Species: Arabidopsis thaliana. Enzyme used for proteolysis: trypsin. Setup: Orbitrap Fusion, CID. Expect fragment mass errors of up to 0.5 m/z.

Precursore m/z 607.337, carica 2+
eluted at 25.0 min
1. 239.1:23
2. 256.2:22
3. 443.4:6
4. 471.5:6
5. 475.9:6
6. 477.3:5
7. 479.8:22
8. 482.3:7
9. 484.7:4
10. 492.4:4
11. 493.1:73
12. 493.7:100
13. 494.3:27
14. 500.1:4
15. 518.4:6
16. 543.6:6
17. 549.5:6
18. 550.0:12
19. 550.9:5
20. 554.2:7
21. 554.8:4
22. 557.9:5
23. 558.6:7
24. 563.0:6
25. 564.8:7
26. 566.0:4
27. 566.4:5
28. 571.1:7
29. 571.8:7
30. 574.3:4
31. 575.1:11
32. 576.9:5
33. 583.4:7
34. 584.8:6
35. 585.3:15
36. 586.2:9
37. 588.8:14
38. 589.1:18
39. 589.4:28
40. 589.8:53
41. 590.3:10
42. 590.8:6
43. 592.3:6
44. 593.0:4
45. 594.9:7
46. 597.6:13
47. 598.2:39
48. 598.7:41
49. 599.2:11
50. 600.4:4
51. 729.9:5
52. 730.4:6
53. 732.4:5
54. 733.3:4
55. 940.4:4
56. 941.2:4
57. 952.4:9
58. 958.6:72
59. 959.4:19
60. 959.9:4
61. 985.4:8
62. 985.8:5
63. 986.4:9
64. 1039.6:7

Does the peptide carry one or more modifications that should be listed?
None to report.

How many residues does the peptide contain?
Its length is 11 residues.

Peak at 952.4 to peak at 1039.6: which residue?
Measured gap 87.2 versus residue mass 87.0: a match to serine (S).

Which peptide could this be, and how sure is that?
{"VRPETIGQASR": 0.99}

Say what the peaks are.
518.4 = y5, 732.4 = y7, 958.6 = y9, 479.8 = y9++, 256.2 = b2, 482.3 = b4, 583.4 = b5, 952.4 = b9, 1039.6 = b10, 940.4 = y9-H2O, 239.1 = b2-NH3, 566.4 = b5-NH3, 598.7 = precursor-H2O++, 959.4 = y9 iso1

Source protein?
tRNA uridine 5-carboxymethylaminomethyl modification enzyme C-terminal subdomain domain-containing protein (AXX17_At2g08580, A0A178VS88), residues 1059 to 1069 (not unique: other genes encoding it, 4).

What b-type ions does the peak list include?
b2, b4, b5, b9 and b10.

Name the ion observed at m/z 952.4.
m/z 952.4 is b9: the first 9 residues (VRPETIGQA), charge 1+.